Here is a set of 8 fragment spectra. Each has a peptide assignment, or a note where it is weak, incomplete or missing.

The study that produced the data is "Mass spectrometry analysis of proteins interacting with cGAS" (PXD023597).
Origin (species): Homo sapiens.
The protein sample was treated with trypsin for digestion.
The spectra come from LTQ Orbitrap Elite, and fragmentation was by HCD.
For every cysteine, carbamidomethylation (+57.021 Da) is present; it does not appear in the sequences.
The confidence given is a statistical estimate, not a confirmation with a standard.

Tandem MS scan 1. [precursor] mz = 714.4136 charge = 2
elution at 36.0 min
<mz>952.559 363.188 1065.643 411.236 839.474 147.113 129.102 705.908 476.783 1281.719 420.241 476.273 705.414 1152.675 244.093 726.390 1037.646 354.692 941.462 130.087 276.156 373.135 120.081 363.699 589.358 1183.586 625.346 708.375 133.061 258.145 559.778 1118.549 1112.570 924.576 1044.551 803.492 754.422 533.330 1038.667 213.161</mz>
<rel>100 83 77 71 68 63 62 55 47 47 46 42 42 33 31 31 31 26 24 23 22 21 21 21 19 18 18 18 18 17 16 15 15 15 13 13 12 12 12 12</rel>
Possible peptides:
#1 RGGSPAVTLLISEK, probability 0.99
PTMs: none | Error: -1.2 ppm | Intensity explained: 82% | Bonds covered: 7 of 13 | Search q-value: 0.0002
Peak identities:
* 147.113 = y1
* 276.156 = y2
* 363.188 = y3
* 476.273 = y4
* 589.358 = y5
* 803.492 = y7
* 625.346 = b7
* 726.390 = b8
* 363.699 = b8^2
* 839.474 = b9
* 420.241 = b9^2
* 952.559 = b10
* 476.783 = b10^2
* 1065.643 = b11
* 533.330 = b11^2
* 1152.675 = b12
* 1281.719 = b13
* 129.102 = y1-H2O
* 130.087 = y1-NH3
* 258.145 = y2-H2O
* 708.375 = b8-H2O
* 354.692 = b8-H2O^2
* 411.236 = b9-H2O^2
* 1037.646 = a11
* 705.414 = precursor-H2O^2
* 705.908 = precursor-NH3^2

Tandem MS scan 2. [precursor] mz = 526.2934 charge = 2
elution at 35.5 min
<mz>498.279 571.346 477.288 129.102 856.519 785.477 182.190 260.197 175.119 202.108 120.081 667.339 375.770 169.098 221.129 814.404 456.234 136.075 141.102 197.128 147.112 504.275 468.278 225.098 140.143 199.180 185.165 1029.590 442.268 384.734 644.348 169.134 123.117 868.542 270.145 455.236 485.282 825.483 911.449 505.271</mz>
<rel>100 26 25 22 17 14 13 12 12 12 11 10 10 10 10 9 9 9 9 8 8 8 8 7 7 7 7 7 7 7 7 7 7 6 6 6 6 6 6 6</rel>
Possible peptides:
#1 KEPIPENPK, probability 0.70
#2 none of these, probability 0.30
Peak identities:
* 147.112 = y1
* 468.278 = b4
* 129.102 = y1-H2O

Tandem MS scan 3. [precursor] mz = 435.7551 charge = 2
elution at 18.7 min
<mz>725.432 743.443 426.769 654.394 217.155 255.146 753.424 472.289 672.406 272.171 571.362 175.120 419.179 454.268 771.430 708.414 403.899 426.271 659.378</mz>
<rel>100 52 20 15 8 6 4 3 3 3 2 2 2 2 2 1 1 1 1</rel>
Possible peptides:
#1 VDLATVPR, probability 0.90
PTMs: none | Error: -1.6 ppm | Intensity explained: 9% | Bonds covered: 4 of 7 | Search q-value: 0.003
Peak identities:
* 175.120 = y1
* 272.171 = y2
* 472.289 = y4
* 771.430 = y7
* 255.146 = y2-NH3
* 753.424 = y7-H2O

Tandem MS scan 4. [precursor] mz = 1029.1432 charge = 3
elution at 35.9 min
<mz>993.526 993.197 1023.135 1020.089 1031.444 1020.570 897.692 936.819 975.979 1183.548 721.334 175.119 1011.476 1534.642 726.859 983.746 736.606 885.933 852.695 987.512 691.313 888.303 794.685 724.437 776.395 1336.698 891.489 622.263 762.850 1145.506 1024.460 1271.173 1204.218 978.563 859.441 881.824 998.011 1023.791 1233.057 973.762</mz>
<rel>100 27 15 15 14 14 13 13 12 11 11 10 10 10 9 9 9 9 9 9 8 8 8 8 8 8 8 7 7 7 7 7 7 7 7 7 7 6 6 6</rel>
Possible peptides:
#1 FSSYHVKTAFFHVCTQNPQDSQWDR, probability 0.90
PTMs: only the fixed ones | Error: +4.6 ppm | Intensity explained: 22% | Bonds covered: 8 of 24 | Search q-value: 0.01
Peak identities:
* 175.119 = y1
* 691.313 = y5
* 1031.444 = y8
* 1145.506 = y9
* 1534.642 = y12
* 622.263 = b5
* 721.334 = b6
* 726.859 = b12^2
* 776.395 = b13^2
* 1233.057 = b21-NH3^2
* 1023.135 = precursor-H2O^3

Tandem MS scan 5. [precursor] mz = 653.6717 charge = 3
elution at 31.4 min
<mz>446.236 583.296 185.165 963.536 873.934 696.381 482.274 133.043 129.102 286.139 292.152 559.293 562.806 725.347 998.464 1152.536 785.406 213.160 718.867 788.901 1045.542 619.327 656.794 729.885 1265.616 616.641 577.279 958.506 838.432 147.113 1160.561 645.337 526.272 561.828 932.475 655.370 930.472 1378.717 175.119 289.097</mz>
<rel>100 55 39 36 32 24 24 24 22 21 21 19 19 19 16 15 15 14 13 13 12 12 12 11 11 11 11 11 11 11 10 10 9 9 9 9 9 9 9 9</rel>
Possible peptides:
#1 VLCQGLKDSPCQLEALK, probability 0.90
PTMs: only the fixed ones | Error: -1.7 ppm | Intensity explained: 28% | Bonds covered: 7 of 16 | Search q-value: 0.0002
Peak identities:
* 147.113 = y1
* 958.506 = y8
* 1045.542 = y9
* 1160.561 = y10
* 729.885 = y13^2
* 873.934 = y15^2
* 930.472 = y16^2
* 213.160 = b2
* 129.102 = y1-H2O
* 785.406 = y14-NH3^2
* 185.165 = a2
* 133.043 = immonium C(cam)

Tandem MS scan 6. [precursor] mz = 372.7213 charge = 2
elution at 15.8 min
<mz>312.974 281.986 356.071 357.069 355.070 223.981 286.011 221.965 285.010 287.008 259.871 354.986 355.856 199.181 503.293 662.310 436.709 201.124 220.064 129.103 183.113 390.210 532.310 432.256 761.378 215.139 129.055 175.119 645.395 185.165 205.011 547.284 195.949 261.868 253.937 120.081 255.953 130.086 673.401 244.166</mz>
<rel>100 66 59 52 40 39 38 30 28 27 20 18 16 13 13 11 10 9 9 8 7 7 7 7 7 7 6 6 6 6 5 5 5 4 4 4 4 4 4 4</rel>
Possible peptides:
#1 AGLIQSR, probability 0.75
#2 AGLGVTAR, probability 0.15
The evidence is split between these peptides.
Peak identities under the best match:
* 175.119 = y1
* 390.210 = y3
* 503.293 = y4
* 673.401 = y6

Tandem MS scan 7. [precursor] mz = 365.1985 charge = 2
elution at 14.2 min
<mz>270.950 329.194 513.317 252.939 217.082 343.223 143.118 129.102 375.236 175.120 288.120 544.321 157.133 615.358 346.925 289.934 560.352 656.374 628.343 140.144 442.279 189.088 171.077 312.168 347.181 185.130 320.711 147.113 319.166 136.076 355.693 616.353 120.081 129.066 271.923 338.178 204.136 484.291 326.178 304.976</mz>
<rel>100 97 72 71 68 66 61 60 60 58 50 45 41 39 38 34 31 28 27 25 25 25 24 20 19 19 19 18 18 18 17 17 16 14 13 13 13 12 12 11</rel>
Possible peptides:
#1 TDAIPGR, probability 0.99
PTMs: none | Error: +1.0 ppm | Intensity explained: 31% | Bonds covered: 5 of 6 | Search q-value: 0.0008
Peak identities:
* 175.120 = y1
* 329.194 = y3
* 442.279 = y4
* 513.317 = y5
* 628.343 = y6
* 217.082 = b2
* 288.120 = b3
* 312.168 = y3-NH3
* 189.088 = a2

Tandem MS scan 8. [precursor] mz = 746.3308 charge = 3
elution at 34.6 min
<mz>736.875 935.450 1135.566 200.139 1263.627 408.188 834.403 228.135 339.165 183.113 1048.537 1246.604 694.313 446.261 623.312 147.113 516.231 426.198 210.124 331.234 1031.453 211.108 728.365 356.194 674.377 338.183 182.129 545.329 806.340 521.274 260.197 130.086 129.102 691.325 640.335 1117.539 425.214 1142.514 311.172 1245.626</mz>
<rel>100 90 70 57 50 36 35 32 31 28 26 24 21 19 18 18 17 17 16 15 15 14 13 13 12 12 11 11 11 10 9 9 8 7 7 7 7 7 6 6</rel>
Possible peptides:
#1 TAFFHVCTQNPQDSQWDR, probability 0.60
#2 none of these, probability 0.40
Peak identities:
* 691.325 = y5
* 806.340 = y6
* 1031.453 = y8
* 516.231 = y8^2